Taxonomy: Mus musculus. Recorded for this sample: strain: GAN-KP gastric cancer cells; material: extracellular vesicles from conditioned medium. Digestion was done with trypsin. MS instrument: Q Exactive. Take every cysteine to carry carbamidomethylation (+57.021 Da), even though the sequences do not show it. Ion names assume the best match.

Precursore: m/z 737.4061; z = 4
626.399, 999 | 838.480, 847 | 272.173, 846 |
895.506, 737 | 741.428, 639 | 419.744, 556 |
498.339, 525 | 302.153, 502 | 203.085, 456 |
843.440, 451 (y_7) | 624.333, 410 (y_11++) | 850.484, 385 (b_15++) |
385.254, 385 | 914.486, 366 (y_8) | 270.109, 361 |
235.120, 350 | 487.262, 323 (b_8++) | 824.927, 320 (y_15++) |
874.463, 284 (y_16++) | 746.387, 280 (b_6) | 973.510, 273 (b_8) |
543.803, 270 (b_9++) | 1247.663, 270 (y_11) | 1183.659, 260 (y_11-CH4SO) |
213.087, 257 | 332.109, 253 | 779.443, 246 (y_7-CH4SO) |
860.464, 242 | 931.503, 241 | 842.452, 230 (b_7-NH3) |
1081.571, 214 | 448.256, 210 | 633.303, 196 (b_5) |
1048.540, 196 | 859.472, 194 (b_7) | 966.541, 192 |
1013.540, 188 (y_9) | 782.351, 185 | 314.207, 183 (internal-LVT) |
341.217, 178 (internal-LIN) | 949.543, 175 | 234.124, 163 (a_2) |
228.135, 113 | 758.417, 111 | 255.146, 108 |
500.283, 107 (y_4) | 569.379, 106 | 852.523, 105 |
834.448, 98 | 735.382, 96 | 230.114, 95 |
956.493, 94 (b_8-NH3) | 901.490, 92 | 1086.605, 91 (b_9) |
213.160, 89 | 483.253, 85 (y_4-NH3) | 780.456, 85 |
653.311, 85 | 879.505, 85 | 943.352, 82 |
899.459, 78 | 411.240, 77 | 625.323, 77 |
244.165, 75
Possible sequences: {"NFKQDLINLLVTQATPHVAPVM(+15.99)PLDR": 0.90}
Mods: oxidation on M22; Elemental formula: C132H216N36O38S; Calculated monoisotopic mass: 2945.5797 Da; Matched intensity: 35%; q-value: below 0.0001; Species: Mus musculus; Observed mass: 2945.595 Da